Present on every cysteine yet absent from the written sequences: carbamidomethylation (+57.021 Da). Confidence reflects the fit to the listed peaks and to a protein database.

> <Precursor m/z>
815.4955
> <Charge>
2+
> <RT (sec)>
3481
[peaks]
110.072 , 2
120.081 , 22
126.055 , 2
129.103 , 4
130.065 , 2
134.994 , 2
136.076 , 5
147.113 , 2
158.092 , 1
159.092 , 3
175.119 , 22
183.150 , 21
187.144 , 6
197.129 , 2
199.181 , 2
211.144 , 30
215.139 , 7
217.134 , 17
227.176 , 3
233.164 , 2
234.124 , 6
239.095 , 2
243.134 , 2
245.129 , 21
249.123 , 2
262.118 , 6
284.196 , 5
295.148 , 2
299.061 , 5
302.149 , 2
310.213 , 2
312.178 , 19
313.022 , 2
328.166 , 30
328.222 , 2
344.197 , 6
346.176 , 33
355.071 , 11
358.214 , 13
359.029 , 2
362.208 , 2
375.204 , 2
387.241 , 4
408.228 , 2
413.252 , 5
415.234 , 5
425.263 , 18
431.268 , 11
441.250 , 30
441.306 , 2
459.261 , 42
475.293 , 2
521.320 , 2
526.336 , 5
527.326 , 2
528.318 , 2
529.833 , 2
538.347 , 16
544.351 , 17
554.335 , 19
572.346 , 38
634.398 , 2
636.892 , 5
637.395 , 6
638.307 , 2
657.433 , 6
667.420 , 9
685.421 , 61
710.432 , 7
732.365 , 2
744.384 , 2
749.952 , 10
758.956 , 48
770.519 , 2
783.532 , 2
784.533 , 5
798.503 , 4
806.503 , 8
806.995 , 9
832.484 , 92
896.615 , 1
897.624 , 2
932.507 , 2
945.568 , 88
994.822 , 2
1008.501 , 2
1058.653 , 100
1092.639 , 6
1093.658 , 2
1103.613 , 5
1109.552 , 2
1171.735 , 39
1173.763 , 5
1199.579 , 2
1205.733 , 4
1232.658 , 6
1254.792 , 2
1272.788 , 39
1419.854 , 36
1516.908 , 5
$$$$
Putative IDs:
1. IPFTILLFFLLHR, uncertain, 50%
2. LPFTILLFFLLHR, uncertain, 50%
Peaks accounted for for the first candidate: 1058.653 (y(8)); 832.484 (y(6)); 758.956 (y(12)++); 459.261 (b(4)); 1171.735 (y(9)); 1272.788 (y(10)); 572.346 (b(5)); 1419.854 (y(11)); 346.176 (int PFT); 441.250 (b(4)-H2O); 328.166 (int PFT-H2O); 211.144 (b(2)); 175.119 (y(1)); 120.081 (F immonium); 245.129 (int PF); 183.150 (a(2)); 312.178 (y(2)); 554.335 (b(5)-H2O); 425.263 (y(3)); 544.351 (a(5)); 217.134 (int PF-CO); 538.347 (y(4)); 358.214 (b(3)); 431.268 (a(4)); 749.952 (y(12)-H2O++); 667.420 (b(6)-H2O); 710.432 (y(11)++); 215.139 (int TI); 187.144 (int TI-CO); 344.197 (int FTI-H2O); 637.395 (y(10)++ isotope); 1516.908 (y(12)); 636.892 (y(10)++); 1205.733 (b(10)); 227.176 (int IL); 529.833 (y(8)++); 199.181 (int IL-CO); 249.123 (int FT); 441.306 (int TILL); 328.222 (int TIL); 408.228 (int LFF); 295.148 (y(2)-NH3); 475.293 (int FTIL); 362.208 (int FTI); 521.320 (y(4)-NH3); 310.213 (int TIL-H2O); 197.129 (int TI-H2O); 110.072 (H immonium); 158.092 (y(1)-NH3)

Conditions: This one is from Homo sapiens. Enzyme used for proteolysis: trypsin. Ions fragmented via HCD.